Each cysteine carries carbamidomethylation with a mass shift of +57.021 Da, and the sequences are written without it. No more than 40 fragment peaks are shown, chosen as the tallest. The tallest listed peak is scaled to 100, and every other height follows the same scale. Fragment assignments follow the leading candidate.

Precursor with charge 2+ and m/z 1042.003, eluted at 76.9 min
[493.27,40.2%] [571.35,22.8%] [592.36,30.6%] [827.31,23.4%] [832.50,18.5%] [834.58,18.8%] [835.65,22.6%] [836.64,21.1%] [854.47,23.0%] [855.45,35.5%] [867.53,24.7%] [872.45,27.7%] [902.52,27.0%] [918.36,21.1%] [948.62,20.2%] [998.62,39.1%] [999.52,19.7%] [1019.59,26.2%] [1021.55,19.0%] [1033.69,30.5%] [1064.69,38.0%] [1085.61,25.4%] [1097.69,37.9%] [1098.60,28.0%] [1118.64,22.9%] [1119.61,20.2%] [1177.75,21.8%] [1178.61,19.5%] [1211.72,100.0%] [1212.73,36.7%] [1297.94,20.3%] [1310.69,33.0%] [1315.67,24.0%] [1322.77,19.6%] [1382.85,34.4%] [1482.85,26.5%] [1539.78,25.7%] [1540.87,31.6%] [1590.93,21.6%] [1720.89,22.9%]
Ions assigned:
493.27 y4
592.36 y5
867.53 y7
998.62 y8
1097.69 y9
1211.72 y10
1310.69 y11
1482.85 y13
1539.78 y14
827.31 y15++
872.45 b9
1085.61 b11
1590.93 b15
854.47 b9-H2O
1720.89 b16-NH3
999.52 y8 M+1
1098.60 y9 M+1
1212.73 y10 M+1
Putative IDs: {"ISDDLGTAVNVMQM(ox)VFGNR": 0.75, "ISDDLGTAVNVM(ox)QMVFGNR": 0.20}
The doubt is over which residue is modified.

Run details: The biological material was derived from Cutibacterium granulosum DSM 20700. The digest was prepared with trypsin. Instrument used: Orbitrap Fusion Lumos. Fragmentation used: CID. Fragment tolerance: 0.5 m/z.